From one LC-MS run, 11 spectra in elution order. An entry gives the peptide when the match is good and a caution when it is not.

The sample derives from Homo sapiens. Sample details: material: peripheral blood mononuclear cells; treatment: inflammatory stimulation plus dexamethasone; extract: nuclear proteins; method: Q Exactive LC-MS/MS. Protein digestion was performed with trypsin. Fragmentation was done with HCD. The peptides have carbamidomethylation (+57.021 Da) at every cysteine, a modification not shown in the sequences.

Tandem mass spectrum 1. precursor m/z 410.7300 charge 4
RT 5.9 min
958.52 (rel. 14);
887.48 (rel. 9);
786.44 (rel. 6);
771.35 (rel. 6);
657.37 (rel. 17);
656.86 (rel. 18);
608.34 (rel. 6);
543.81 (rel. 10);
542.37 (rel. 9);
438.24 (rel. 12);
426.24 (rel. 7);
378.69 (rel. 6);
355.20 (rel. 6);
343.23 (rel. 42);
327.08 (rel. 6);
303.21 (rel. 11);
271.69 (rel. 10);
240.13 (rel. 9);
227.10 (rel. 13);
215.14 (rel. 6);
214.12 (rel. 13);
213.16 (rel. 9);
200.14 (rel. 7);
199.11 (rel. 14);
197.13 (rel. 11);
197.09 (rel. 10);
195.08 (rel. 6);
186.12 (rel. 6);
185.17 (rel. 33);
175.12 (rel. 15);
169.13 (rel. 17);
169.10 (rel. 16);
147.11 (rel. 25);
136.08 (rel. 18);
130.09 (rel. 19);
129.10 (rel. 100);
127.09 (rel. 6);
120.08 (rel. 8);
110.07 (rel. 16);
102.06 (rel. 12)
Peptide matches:
  IVN(+0.98)PEKATEDAKPVK [0.70]
  IVNPEKATEDAKPVK picked at isotope +1 [0.25]
The extra dalton could be deamidation or an isotope peak.
Ion assignments for the leading candidate:
958.52 (rel. 14) [y9];
887.48 (rel. 9) [y8];
786.44 (rel. 6) [y7];
771.35 (rel. 6) [?];
657.37 (rel. 17) [?];
656.86 (rel. 18) [y12++];
608.34 (rel. 6) [y11++];
543.81 (rel. 10) [y10++];
542.37 (rel. 9) [y5];
438.24 (rel. 12) [y12+++];
426.24 (rel. 7) [int. PEKA];
378.69 (rel. 6) [?];
355.20 (rel. 6) [int. PEK];
343.23 (rel. 42) [y3];
327.08 (rel. 6) [?];
303.21 (rel. 11) [?];
271.69 (rel. 10) [y5++];
240.13 (rel. 9) [?];
227.10 (rel. 13) [?];
215.14 (rel. 6) [?];
214.12 (rel. 13) [?];
213.16 (rel. 9) [b2];
200.14 (rel. 7) [?];
199.11 (rel. 14) [?];
197.13 (rel. 11) [?];
197.09 (rel. 10) [?];
195.08 (rel. 6) [?];
186.12 (rel. 6) [?];
185.17 (rel. 33) [a2];
175.12 (rel. 15) [?];
169.13 (rel. 17) [?];
169.10 (rel. 16) [?];
147.11 (rel. 25) [y1];
136.08 (rel. 18) [?];
130.09 (rel. 19) [y1-NH3];
129.10 (rel. 100) [y1-H2O];
127.09 (rel. 6) [?];
120.08 (rel. 8) [?];
110.07 (rel. 16) [?];
102.06 (rel. 12) [immonium E]

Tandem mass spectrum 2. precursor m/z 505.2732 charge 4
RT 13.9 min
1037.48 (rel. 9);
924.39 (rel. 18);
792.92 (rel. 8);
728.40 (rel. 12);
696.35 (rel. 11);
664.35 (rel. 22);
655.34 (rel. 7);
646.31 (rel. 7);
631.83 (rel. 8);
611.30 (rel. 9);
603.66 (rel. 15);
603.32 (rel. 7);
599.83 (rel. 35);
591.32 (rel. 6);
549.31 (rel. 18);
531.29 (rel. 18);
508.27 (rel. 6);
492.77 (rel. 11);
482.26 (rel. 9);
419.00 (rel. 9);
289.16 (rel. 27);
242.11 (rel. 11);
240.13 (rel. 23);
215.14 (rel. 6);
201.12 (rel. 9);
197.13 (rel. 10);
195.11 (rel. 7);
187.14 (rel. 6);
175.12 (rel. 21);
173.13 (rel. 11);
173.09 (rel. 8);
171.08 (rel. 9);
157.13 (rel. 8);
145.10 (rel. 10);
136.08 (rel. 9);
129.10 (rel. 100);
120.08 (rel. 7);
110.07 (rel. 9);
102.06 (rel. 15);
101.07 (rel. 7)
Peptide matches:
  KQLEKETLM(+15.99)RVDLENR [0.90]
Backbone bonds with an ion: 5 of 15
Order taken from the database: K1-K5, T7-D12, L13-E14
Ion assignments:
1037.48 (rel. 9) [?];
924.39 (rel. 18) [?];
792.92 (rel. 8) [?];
728.40 (rel. 12) [?];
696.35 (rel. 11) [y11++];
664.35 (rel. 22) [y11-CH4SO++];
655.34 (rel. 7) [?];
646.31 (rel. 7) [?];
631.83 (rel. 8) [y10++];
611.30 (rel. 9) [?];
603.66 (rel. 15) [?];
603.32 (rel. 7) [?];
599.83 (rel. 35) [y10-CH4SO++];
591.32 (rel. 6) [?];
549.31 (rel. 18) [?];
531.29 (rel. 18) [y4];
508.27 (rel. 6) [?];
492.77 (rel. 11) [?];
482.26 (rel. 9) [b4-NH3];
419.00 (rel. 9) [?];
289.16 (rel. 27) [y2];
242.11 (rel. 11) [?];
240.13 (rel. 23) [b2-NH3];
215.14 (rel. 6) [?];
201.12 (rel. 9) [?];
197.13 (rel. 10) [?];
195.11 (rel. 7) [?];
187.14 (rel. 6) [?];
175.12 (rel. 21) [y1];
173.13 (rel. 11) [?];
173.09 (rel. 8) [?];
171.08 (rel. 9) [?];
157.13 (rel. 8) [?];
145.10 (rel. 10) [?];
136.08 (rel. 9) [?];
129.10 (rel. 100) [?];
120.08 (rel. 7) [b2-H2O++];
110.07 (rel. 9) [?];
102.06 (rel. 15) [immonium E];
101.07 (rel. 7) [immonium Q]

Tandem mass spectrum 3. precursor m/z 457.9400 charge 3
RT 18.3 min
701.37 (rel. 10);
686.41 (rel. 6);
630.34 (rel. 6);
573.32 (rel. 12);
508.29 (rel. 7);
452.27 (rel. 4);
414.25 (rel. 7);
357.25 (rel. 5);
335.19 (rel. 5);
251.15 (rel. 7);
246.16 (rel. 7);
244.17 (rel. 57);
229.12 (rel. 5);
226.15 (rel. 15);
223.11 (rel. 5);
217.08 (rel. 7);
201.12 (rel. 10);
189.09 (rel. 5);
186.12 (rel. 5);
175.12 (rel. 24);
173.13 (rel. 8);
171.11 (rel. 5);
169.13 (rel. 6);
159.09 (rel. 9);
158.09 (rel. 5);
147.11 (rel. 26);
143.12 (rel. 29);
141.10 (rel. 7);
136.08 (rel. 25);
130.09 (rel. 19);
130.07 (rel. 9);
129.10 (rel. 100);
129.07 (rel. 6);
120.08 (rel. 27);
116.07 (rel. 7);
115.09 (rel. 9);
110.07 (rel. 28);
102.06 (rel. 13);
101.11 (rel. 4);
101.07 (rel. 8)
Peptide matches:
  KKKWDLSELPK [0.99]
Backbone bonds with an ion: 6 of 10
Order taken from the database: K3-D5, S7-E8
Ion assignments:
701.37 (rel. 10) [?];
686.41 (rel. 6) [b5];
630.34 (rel. 6) [?];
573.32 (rel. 12) [y5];
508.29 (rel. 7) [b8++];
452.27 (rel. 4) [precursor-NH3+++];
414.25 (rel. 7) [?];
357.25 (rel. 5) [y3];
335.19 (rel. 5) [b5-NH3++];
251.15 (rel. 7) [?];
246.16 (rel. 7) [?];
244.17 (rel. 57) [y2];
229.12 (rel. 5) [int. DL];
226.15 (rel. 15) [y2-H2O];
223.11 (rel. 5) [?];
217.08 (rel. 7) [int. SE];
201.12 (rel. 10) [int. LS];
189.09 (rel. 5) [int. SE-CO];
186.12 (rel. 5) [?];
175.12 (rel. 24) [?];
173.13 (rel. 8) [int. LS-CO];
171.11 (rel. 5) [?];
169.13 (rel. 6) [?];
159.09 (rel. 9) [immonium W];
158.09 (rel. 5) [?];
147.11 (rel. 26) [y1];
143.12 (rel. 29) [?];
141.10 (rel. 7) [?];
136.08 (rel. 25) [?];
130.09 (rel. 19) [y1-NH3];
130.07 (rel. 9) [?];
129.10 (rel. 100) [b2++];
129.07 (rel. 6) [?];
120.08 (rel. 27) [?];
116.07 (rel. 7) [?];
115.09 (rel. 9) [?];
110.07 (rel. 28) [?];
102.06 (rel. 13) [immonium E];
101.11 (rel. 4) [a1];
101.07 (rel. 8) [?]

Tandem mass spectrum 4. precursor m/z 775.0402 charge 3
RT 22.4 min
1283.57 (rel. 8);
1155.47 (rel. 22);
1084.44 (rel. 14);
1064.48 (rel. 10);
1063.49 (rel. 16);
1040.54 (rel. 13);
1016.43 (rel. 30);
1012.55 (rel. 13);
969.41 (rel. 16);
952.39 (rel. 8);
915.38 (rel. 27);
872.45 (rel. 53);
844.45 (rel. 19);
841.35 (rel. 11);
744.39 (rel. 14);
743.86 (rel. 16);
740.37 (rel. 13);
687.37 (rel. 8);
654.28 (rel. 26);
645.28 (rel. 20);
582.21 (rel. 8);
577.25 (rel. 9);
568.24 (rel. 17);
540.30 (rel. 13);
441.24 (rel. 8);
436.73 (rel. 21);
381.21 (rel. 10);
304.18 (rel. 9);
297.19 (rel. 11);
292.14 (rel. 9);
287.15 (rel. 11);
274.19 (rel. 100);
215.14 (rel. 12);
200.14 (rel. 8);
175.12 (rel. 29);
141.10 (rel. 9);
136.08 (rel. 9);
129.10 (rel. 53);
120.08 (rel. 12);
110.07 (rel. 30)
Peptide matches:
  FRHVFGQPAKADQCYEDVR [0.99]
Backbone bonds with an ion: 13 of 18
Order taken from the database: F1-R2, P8-A9, C14-D17
Ion assignments:
1283.57 (rel. 8) [y10];
1155.47 (rel. 22) [y9];
1084.44 (rel. 14) [y8];
1064.48 (rel. 10) [?];
1063.49 (rel. 16) [?];
1040.54 (rel. 13) [b9];
1016.43 (rel. 30) [?];
1012.55 (rel. 13) [a9];
969.41 (rel. 16) [y7];
952.39 (rel. 8) [y7-NH3];
915.38 (rel. 27) [?];
872.45 (rel. 53) [b7];
844.45 (rel. 19) [a7];
841.35 (rel. 11) [y6];
744.39 (rel. 14) [b6];
743.86 (rel. 16) [?];
740.37 (rel. 13) [?];
687.37 (rel. 8) [b5];
654.28 (rel. 26) [?];
645.28 (rel. 20) [?];
582.21 (rel. 8) [?];
577.25 (rel. 9) [?];
568.24 (rel. 17) [?];
540.30 (rel. 13) [b4];
441.24 (rel. 8) [b3];
436.73 (rel. 21) [b7++];
381.21 (rel. 10) [?];
304.18 (rel. 9) [b2];
297.19 (rel. 11) [int. PAK];
292.14 (rel. 9) [?];
287.15 (rel. 11) [b2-NH3];
274.19 (rel. 100) [y2];
215.14 (rel. 12) [?];
200.14 (rel. 8) [int. AK];
175.12 (rel. 29) [y1];
141.10 (rel. 9) [?];
136.08 (rel. 9) [immonium Y];
129.10 (rel. 53) [?];
120.08 (rel. 12) [immonium F];
110.07 (rel. 30) [immonium H]

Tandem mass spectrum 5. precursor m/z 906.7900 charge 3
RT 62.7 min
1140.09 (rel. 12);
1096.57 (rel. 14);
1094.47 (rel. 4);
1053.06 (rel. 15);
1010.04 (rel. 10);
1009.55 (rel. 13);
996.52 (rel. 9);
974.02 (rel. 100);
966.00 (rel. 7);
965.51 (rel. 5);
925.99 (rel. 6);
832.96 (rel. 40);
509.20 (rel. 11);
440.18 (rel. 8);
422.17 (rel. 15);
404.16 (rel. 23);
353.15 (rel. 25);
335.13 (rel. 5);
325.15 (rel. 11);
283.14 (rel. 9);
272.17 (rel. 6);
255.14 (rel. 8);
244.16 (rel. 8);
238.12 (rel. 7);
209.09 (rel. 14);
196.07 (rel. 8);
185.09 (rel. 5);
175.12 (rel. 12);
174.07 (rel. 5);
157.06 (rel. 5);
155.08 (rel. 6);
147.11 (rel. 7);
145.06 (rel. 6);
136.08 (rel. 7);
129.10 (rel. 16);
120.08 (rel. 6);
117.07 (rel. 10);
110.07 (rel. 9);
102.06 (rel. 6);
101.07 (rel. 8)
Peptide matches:
  (-17.03)-QPGSSSSSAPGQPSTGVARPTVSSGPVPR [0.90]
Backbone bonds with an ion: 10 of 28
Order taken from the database: Q1-P2, G3-S4, P10-Q12, P13-V27
Ion assignments:
1140.09 (rel. 12) [y24++];
1096.57 (rel. 14) [y23++];
1094.47 (rel. 4) [?];
1053.06 (rel. 15) [y22++];
1010.04 (rel. 10) [?];
1009.55 (rel. 13) [y21++];
996.52 (rel. 9) [?];
974.02 (rel. 100) [y20++];
966.00 (rel. 7) [y20-NH3++ M+1];
965.51 (rel. 5) [y20-NH3++];
925.99 (rel. 6) [?];
832.96 (rel. 40) [y17++];
509.20 (rel. 11) [b6-H2O];
440.18 (rel. 8) [b5];
422.17 (rel. 15) [b5-H2O];
404.16 (rel. 23) [?];
353.15 (rel. 25) [b4];
335.13 (rel. 5) [b4-H2O];
325.15 (rel. 11) [a4];
283.14 (rel. 9) [int. PGQ];
272.17 (rel. 6) [y2];
255.14 (rel. 8) [y2-NH3];
244.16 (rel. 8) [?];
238.12 (rel. 7) [a3];
209.09 (rel. 14) [b2];
196.07 (rel. 8) [?];
185.09 (rel. 5) [int. PS];
175.12 (rel. 12) [y1];
174.07 (rel. 5) [?];
157.06 (rel. 5) [?];
155.08 (rel. 6) [int. PG];
147.11 (rel. 7) [?];
145.06 (rel. 6) [int. GS];
136.08 (rel. 7) [?];
129.10 (rel. 16) [?];
120.08 (rel. 6) [?];
117.07 (rel. 10) [int. GS-CO];
110.07 (rel. 9) [?];
102.06 (rel. 6) [?];
101.07 (rel. 8) [immonium Q]

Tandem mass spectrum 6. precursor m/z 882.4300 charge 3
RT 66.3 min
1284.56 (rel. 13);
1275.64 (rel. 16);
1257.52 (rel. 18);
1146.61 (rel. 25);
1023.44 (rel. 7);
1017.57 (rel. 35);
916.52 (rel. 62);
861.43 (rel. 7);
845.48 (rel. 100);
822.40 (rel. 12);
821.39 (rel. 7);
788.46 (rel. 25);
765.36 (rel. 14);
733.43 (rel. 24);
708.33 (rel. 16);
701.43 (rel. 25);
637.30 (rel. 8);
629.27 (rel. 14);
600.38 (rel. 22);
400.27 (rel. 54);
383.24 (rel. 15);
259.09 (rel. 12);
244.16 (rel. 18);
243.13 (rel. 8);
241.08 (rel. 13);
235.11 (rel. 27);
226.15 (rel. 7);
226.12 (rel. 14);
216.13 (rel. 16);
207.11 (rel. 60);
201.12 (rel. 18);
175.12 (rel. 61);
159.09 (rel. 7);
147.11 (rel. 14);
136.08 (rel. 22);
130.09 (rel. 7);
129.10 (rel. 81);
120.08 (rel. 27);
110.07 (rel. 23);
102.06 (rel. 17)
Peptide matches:
  SFSKEELM(+15.99)SSDLEETAGSTSIPKR [0.99]
Backbone bonds with an ion: 14 of 23
Order taken from the database: S1-F2, S3-E6, M8-D11, S20-I21, P22-K23
Ion assignments:
1284.56 (rel. 13) [?];
1275.64 (rel. 16) [y12];
1257.52 (rel. 18) [b11];
1146.61 (rel. 25) [y11];
1023.44 (rel. 7) [b19++];
1017.57 (rel. 35) [y10];
916.52 (rel. 62) [y9];
861.43 (rel. 7) [?];
845.48 (rel. 100) [y8];
822.40 (rel. 12) [?];
821.39 (rel. 7) [b7];
788.46 (rel. 25) [y7];
765.36 (rel. 14) [?];
733.43 (rel. 24) [?];
708.33 (rel. 16) [b6];
701.43 (rel. 25) [y6];
637.30 (rel. 8) [?];
629.27 (rel. 14) [b11++];
600.38 (rel. 22) [y5];
400.27 (rel. 54) [y3];
383.24 (rel. 15) [y3-NH3];
259.09 (rel. 12) [int. EE];
244.16 (rel. 18) [?];
243.13 (rel. 8) [int. EL];
241.08 (rel. 13) [int. EE-H2O];
235.11 (rel. 27) [b2];
226.15 (rel. 7) [int. PK];
226.12 (rel. 14) [?];
216.13 (rel. 16) [int. SK];
207.11 (rel. 60) [a2];
201.12 (rel. 18) [int. SI];
175.12 (rel. 61) [y1];
159.09 (rel. 7) [?];
147.11 (rel. 14) [?];
136.08 (rel. 22) [?];
130.09 (rel. 7) [?];
129.10 (rel. 81) [?];
120.08 (rel. 27) [immonium F];
110.07 (rel. 23) [?];
102.06 (rel. 17) [immonium E]

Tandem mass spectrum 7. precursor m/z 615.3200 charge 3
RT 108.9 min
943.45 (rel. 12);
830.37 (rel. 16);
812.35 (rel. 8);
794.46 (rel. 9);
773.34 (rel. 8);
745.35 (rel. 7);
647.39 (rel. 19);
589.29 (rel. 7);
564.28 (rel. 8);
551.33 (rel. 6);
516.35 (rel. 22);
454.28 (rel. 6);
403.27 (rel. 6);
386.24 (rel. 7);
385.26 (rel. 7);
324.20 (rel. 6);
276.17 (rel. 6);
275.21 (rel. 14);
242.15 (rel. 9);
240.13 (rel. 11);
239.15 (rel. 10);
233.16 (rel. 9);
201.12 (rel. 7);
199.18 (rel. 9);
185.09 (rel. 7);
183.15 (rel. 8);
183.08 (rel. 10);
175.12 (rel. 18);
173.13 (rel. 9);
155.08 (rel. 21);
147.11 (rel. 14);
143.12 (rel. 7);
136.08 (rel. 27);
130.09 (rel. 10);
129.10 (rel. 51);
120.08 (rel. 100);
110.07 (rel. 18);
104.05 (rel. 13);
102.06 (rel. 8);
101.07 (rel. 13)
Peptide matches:
  (+42.01)-QASGTMVYGLFMLQKK [0.90]
Backbone bonds with an ion: 7 of 15
Order taken from the database: Q1-G9
Ion assignments:
943.45 (rel. 12) [?];
830.37 (rel. 16) [?];
812.35 (rel. 8) [?];
794.46 (rel. 9) [y6];
773.34 (rel. 8) [?];
745.35 (rel. 7) [?];
647.39 (rel. 19) [y5];
589.29 (rel. 7) [?];
564.28 (rel. 8) [?];
551.33 (rel. 6) [?];
516.35 (rel. 22) [y4];
454.28 (rel. 6) [y7++];
403.27 (rel. 6) [y3];
386.24 (rel. 7) [y3-NH3];
385.26 (rel. 7) [y3-H2O];
324.20 (rel. 6) [y5++];
276.17 (rel. 6) [?];
275.21 (rel. 14) [y2];
242.15 (rel. 9) [int. LQ];
240.13 (rel. 11) [?];
239.15 (rel. 10) [?];
233.16 (rel. 9) [?];
201.12 (rel. 7) [?];
199.18 (rel. 9) [?];
185.09 (rel. 7) [?];
183.15 (rel. 8) [?];
183.08 (rel. 10) [?];
175.12 (rel. 18) [?];
173.13 (rel. 9) [?];
155.08 (rel. 21) [?];
147.11 (rel. 14) [y1];
143.12 (rel. 7) [?];
136.08 (rel. 27) [immonium Y];
130.09 (rel. 10) [y1-NH3];
129.10 (rel. 51) [y1-H2O];
120.08 (rel. 100) [immonium F];
110.07 (rel. 18) [?];
104.05 (rel. 13) [immonium M];
102.06 (rel. 8) [?];
101.07 (rel. 13) [immonium Q]

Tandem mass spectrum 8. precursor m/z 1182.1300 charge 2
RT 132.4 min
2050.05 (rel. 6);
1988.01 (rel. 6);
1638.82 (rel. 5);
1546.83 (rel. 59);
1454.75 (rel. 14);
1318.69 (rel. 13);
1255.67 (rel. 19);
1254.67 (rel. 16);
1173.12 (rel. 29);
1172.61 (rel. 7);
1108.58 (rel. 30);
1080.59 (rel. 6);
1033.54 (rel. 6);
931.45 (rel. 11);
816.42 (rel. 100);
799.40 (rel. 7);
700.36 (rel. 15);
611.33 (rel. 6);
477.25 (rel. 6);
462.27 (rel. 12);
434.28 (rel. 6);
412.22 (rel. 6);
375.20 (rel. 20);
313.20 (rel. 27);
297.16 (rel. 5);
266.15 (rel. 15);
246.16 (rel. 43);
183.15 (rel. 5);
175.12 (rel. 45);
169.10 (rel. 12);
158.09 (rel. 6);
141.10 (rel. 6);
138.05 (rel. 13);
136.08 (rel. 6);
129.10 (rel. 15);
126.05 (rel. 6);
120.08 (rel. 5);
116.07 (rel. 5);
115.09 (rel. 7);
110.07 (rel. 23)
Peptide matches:
  VGRPSNIGQAQPIIDQLAEEAR picked at isotope +1 [0.90]
Backbone bonds with an ion: 9 of 21
Order taken from the database: V1-R3, P4-N6, G8-Q11, P12-I14, Q16-E19
Ion assignments:
2050.05 (rel. 6) [y19];
1988.01 (rel. 6) [?];
1638.82 (rel. 5) [y15];
1546.83 (rel. 59) [b15];
1454.75 (rel. 14) [?];
1318.69 (rel. 13) [?];
1255.67 (rel. 19) [y11 M+1];
1254.67 (rel. 16) [y11];
1173.12 (rel. 29) [precursor-NH3++];
1172.61 (rel. 7) [precursor-H2O++];
1108.58 (rel. 30) [b11];
1080.59 (rel. 6) [a11];
1033.54 (rel. 6) [?];
931.45 (rel. 11) [y8];
816.42 (rel. 100) [y7];
799.40 (rel. 7) [y7-NH3];
700.36 (rel. 15) [?];
611.33 (rel. 6) [b6];
477.25 (rel. 6) [?];
462.27 (rel. 12) [?];
434.28 (rel. 6) [?];
412.22 (rel. 6) [int. PSNI];
375.20 (rel. 20) [y3];
313.20 (rel. 27) [b3];
297.16 (rel. 5) [int. AQP];
266.15 (rel. 15) [?];
246.16 (rel. 43) [y2];
183.15 (rel. 5) [?];
175.12 (rel. 45) [y1];
169.10 (rel. 12) [?];
158.09 (rel. 6) [y1-NH3];
141.10 (rel. 6) [?];
138.05 (rel. 13) [?];
136.08 (rel. 6) [?];
129.10 (rel. 15) [a2];
126.05 (rel. 6) [?];
120.08 (rel. 5) [?];
116.07 (rel. 5) [?];
115.09 (rel. 7) [?];
110.07 (rel. 23) [?]

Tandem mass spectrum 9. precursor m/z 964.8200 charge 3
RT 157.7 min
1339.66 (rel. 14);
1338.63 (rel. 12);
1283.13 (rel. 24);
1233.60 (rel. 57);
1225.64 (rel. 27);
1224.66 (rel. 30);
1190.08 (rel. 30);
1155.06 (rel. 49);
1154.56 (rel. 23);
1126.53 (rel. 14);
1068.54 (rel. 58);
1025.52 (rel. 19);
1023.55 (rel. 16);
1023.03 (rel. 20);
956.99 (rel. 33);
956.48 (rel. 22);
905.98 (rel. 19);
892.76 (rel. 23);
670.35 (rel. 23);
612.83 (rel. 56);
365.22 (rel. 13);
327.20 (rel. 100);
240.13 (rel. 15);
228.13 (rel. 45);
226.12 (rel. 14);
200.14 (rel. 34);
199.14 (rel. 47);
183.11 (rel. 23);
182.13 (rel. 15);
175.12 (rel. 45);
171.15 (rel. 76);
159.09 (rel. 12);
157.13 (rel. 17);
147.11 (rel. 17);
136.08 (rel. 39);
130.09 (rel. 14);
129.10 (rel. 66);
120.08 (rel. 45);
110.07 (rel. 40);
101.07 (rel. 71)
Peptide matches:
  VVQVSAGDSHTAALTDDGRVFLWGSFR picked at isotope +1 [0.90]
Backbone bonds with an ion: 11 of 26
Order taken from the database: G7-D8, S9-H10, A12-D16, G18-F26
Ion assignments:
1339.66 (rel. 14) [?];
1338.63 (rel. 12) [y25-NH3++];
1283.13 (rel. 24) [y24++];
1233.60 (rel. 57) [y23++];
1225.64 (rel. 27) [?];
1224.66 (rel. 30) [y10];
1190.08 (rel. 30) [y22++];
1155.06 (rel. 49) [y21++ M+1];
1154.56 (rel. 23) [y21++];
1126.53 (rel. 14) [?];
1068.54 (rel. 58) [y19++];
1025.52 (rel. 19) [?];
1023.55 (rel. 16) [?];
1023.03 (rel. 20) [?];
956.99 (rel. 33) [y17++ M+1];
956.48 (rel. 22) [y17++];
905.98 (rel. 19) [y16++];
892.76 (rel. 23) [?];
670.35 (rel. 23) [y11++];
612.83 (rel. 56) [y10++];
365.22 (rel. 13) [?];
327.20 (rel. 100) [b3];
240.13 (rel. 15) [?];
228.13 (rel. 45) [int. VQ];
226.12 (rel. 14) [?];
200.14 (rel. 34) [int. VQ-CO];
199.14 (rel. 47) [b2];
183.11 (rel. 23) [?];
182.13 (rel. 15) [?];
175.12 (rel. 45) [y1];
171.15 (rel. 76) [a2];
159.09 (rel. 12) [immonium W];
157.13 (rel. 17) [?];
147.11 (rel. 17) [?];
136.08 (rel. 39) [?];
130.09 (rel. 14) [?];
129.10 (rel. 66) [?];
120.08 (rel. 45) [immonium F];
110.07 (rel. 40) [immonium H];
101.07 (rel. 71) [immonium Q]

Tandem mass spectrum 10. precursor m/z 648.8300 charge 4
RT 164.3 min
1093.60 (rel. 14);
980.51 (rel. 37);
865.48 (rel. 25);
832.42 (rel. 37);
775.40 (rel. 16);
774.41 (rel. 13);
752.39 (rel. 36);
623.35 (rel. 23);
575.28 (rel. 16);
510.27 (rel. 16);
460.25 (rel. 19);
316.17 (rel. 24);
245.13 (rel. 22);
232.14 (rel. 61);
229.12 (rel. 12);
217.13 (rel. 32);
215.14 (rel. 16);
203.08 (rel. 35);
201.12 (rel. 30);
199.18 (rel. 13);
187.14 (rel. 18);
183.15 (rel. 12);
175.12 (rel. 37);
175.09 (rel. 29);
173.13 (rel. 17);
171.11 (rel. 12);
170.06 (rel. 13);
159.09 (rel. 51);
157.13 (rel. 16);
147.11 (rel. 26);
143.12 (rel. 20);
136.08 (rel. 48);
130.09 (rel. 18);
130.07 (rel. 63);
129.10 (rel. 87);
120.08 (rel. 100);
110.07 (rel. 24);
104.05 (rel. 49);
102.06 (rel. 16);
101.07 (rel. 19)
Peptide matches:
  MPFAWAARPIFKDTQGSLDLDGR [0.90]
Backbone bonds with an ion: 6 of 22
Order taken from the database: M1-Q15, S17-L18, L20-D21
Ion assignments:
1093.60 (rel. 14) [?];
980.51 (rel. 37) [?];
865.48 (rel. 25) [?];
832.42 (rel. 37) [y8];
775.40 (rel. 16) [y7];
774.41 (rel. 13) [?];
752.39 (rel. 36) [?];
623.35 (rel. 23) [?];
575.28 (rel. 16) [y5];
510.27 (rel. 16) [?];
460.25 (rel. 19) [y4];
316.17 (rel. 24) [int. PFA];
245.13 (rel. 22) [?];
232.14 (rel. 61) [y2];
229.12 (rel. 12) [?];
217.13 (rel. 32) [?];
215.14 (rel. 16) [?];
203.08 (rel. 35) [?];
201.12 (rel. 30) [?];
199.18 (rel. 13) [?];
187.14 (rel. 18) [?];
183.15 (rel. 12) [?];
175.12 (rel. 37) [y1];
175.09 (rel. 29) [?];
173.13 (rel. 17) [?];
171.11 (rel. 12) [?];
170.06 (rel. 13) [?];
159.09 (rel. 51) [immonium W];
157.13 (rel. 16) [?];
147.11 (rel. 26) [?];
143.12 (rel. 20) [?];
136.08 (rel. 48) [?];
130.09 (rel. 18) [?];
130.07 (rel. 63) [?];
129.10 (rel. 87) [?];
120.08 (rel. 100) [immonium F];
110.07 (rel. 24) [?];
104.05 (rel. 49) [immonium M];
102.06 (rel. 16) [?];
101.07 (rel. 19) [immonium Q]

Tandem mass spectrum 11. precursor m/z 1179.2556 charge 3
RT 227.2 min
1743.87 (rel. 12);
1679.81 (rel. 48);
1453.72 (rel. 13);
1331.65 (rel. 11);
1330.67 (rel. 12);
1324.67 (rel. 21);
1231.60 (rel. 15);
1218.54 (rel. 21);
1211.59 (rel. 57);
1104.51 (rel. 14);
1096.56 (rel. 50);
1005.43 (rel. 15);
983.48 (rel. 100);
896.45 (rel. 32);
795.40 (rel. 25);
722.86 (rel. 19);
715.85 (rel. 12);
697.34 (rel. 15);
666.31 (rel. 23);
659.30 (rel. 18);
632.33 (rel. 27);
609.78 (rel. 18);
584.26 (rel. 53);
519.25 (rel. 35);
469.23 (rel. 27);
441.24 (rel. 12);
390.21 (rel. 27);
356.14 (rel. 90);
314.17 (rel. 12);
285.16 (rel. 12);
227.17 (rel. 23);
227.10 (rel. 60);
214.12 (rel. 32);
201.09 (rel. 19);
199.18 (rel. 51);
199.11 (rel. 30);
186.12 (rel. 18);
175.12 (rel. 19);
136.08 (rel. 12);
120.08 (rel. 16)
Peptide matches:
  ILN(+0.98)DVQDRFEVNVAELPEEIDISTYIEQSR [0.70]
  ILNDVQ(+0.98)DRFEVNVAELPEEIDISTYIEQSR [0.30]
These differ only in where the modification sits.
Ion assignments for the leading candidate:
1743.87 (rel. 12) [?];
1679.81 (rel. 48) [y14];
1453.72 (rel. 13) [y12];
1331.65 (rel. 11) [?];
1330.67 (rel. 12) [b11];
1324.67 (rel. 21) [y11];
1231.60 (rel. 15) [b10];
1218.54 (rel. 21) [?];
1211.59 (rel. 57) [y10];
1104.51 (rel. 14) [?];
1096.56 (rel. 50) [y9];
1005.43 (rel. 15) [?];
983.48 (rel. 100) [y8];
896.45 (rel. 32) [y7];
795.40 (rel. 25) [y6];
722.86 (rel. 19) [b12++];
715.85 (rel. 12) [?];
697.34 (rel. 15) [int. PEEIDI];
666.31 (rel. 23) [?];
659.30 (rel. 18) [?];
632.33 (rel. 27) [y5];
609.78 (rel. 18) [?];
584.26 (rel. 53) [int. PEEID];
519.25 (rel. 35) [y4];
469.23 (rel. 27) [int. ELPE];
441.24 (rel. 12) [?];
390.21 (rel. 27) [y3];
356.14 (rel. 90) [int. PEE];
314.17 (rel. 12) [int. AEL];
285.16 (rel. 12) [int. NVA];
227.17 (rel. 23) [b2];
227.10 (rel. 60) [int. PE];
214.12 (rel. 32) [int. VN];
201.09 (rel. 19) [int. AE];
199.18 (rel. 51) [a2];
199.11 (rel. 30) [int. PE-CO];
186.12 (rel. 18) [int. VN-CO];
175.12 (rel. 19) [y1];
136.08 (rel. 12) [immonium Y];
120.08 (rel. 16) [immonium F]